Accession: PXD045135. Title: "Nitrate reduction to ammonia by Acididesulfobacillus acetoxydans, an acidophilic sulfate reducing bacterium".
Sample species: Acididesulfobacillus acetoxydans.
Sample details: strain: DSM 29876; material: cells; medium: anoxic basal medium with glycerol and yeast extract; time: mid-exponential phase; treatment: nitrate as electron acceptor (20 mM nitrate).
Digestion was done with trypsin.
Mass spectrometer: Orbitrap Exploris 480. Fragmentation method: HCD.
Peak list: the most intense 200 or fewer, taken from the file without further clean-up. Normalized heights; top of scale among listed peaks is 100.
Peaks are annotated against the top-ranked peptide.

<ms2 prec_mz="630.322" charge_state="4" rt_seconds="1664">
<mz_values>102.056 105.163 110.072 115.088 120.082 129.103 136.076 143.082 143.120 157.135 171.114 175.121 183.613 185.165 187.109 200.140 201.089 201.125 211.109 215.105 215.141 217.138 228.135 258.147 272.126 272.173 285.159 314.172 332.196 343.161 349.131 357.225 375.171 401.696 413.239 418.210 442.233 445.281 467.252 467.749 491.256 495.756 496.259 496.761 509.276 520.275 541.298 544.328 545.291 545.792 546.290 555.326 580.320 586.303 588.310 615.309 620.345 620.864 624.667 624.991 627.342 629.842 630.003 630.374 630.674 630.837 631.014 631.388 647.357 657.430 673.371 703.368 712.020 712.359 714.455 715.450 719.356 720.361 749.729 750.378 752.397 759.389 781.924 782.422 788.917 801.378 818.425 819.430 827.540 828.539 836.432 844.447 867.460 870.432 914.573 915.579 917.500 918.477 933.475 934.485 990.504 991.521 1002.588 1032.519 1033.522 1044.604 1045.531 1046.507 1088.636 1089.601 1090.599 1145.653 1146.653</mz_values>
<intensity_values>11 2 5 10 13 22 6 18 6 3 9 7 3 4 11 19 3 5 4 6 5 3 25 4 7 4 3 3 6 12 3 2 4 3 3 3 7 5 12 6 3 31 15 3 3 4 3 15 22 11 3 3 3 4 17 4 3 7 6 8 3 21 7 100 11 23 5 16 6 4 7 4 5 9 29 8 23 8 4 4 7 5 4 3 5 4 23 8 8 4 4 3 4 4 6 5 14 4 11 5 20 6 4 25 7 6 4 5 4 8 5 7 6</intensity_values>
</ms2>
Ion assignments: 175.121 y1; 272.173 y2; 544.328 y5; 673.371 y6; 836.432 y7; 933.475 y8; 467.252 y8++; 990.504 y9; 495.756 y9++; 545.291 y10++; 759.389 y14++; 712.020 y19+++; 749.729 y20+++; 143.082 b2; 272.126 b3; 818.425 y7-H2O; 750.378 y14-H2O++; 115.088 a2; 314.172 internal AEI; 375.171 internal MDK; 102.056 imm E; 136.076 imm Y; 467.749 y8++ iso1; 496.259 y9++ iso1; 496.761 y9++ iso2; 545.792 y10++ iso1; 546.290 y10++ iso2; 712.359 y19+++ iso1; 819.430 y7-H2O iso1; 934.485 y8 iso1
Match: AAEIMDKLEEEGIVGPYEGSKPR
Probability correct: 0.99
Intensity explained: 29%; Bond coverage: 12 of 22; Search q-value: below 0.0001; Protein match: FtsK gamma domain protein (DEACI_2087, A0A8S0X574); Location: 442-464; Neutral mass: 2517.259 Da; Residues the ladder does not order: M5-E9, E10-I13, G19-K21
Another precursor seems to contribute: LGSSSLGLVLAGGK (2+), giving 171.114 b2; 258.147 b3; 332.196 y4; 445.281 y5; 657.430 y7; 714.455 y8; 827.540 y9; 914.573 y10; 1088.636 y12; 1145.653 y13